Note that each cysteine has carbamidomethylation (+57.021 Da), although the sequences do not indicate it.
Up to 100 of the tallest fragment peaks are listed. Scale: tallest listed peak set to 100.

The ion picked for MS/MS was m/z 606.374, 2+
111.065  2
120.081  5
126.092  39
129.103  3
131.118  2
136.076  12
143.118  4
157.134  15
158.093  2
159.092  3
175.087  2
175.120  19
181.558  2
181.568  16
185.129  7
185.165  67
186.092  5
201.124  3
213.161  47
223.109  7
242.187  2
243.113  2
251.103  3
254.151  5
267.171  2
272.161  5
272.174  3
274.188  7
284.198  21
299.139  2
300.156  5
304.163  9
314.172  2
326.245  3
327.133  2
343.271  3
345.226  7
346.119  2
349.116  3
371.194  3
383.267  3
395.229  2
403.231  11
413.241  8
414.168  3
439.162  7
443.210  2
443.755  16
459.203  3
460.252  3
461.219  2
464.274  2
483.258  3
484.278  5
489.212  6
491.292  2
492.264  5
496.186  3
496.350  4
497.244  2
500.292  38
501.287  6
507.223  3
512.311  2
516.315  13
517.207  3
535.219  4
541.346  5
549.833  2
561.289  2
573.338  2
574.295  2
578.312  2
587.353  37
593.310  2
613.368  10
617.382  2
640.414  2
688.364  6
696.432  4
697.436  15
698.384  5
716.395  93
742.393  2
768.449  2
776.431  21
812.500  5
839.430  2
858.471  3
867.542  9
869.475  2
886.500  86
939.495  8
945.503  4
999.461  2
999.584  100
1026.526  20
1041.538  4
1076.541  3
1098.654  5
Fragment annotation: 175.120: y(1); 304.163: y(2); 403.231: y(3); 516.315: y(4); 587.353: y(5); 716.395: y(6); 886.500: y(7); 443.755: y(7)^2+; 999.584: y(8); 500.292: y(8)^2+; 1098.654: y(9); 549.833: y(9)^2+; 213.161: b(2); 326.245: b(3); 496.350: b(4); 696.432: b(6); 158.093: y(1)-NH3; 698.384: y(6)-H2O; 869.475: y(7)-NH3; 491.292: y(8)-H2O^2+; 185.165: a(2); 157.134: int(AL-CO); 185.129: int(AL); 272.161: int(K[+42.0106]E-CO); 284.198: int(IK[+42.0106]); 300.156: int(K[+42.0106]E); 314.172: int(EAL); 371.194: int(K[+42.0106]EA); 383.267: int(VIK[+42.0106]); 395.229: int(IK[+42.0106]E-H2O); 413.241: int(IK[+42.0106]E); 484.278: int(IK[+42.0106]EA); 512.311: int(VIK[+42.0106]E); 126.092: imm K(ac)-NH3; 143.118: imm K(ac)
Best hit: LVIK[+42.0106]EALVER
ID confidence: almost certain, 99%
Lower-ranked matches: none
Elemental formula: C55H98N14O16 | Intensity explained: 70% | Cleavages seen: 9 of 9 | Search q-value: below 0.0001 | From protein: DNA-directed RNA polymerase II subunit RPB4 (RPB4, P20433) | Protein's organism: Saccharomyces cerevisiae | Observed mass: 1210.733 Da | Stretches of unproven order: none

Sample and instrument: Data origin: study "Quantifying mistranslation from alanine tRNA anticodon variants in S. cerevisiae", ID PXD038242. The sample under study is from Saccharomyces cerevisiae. Proteins were proteolysed with trypsin. Spectra were recorded on Orbitrap Eclipse using HCD fragmentation.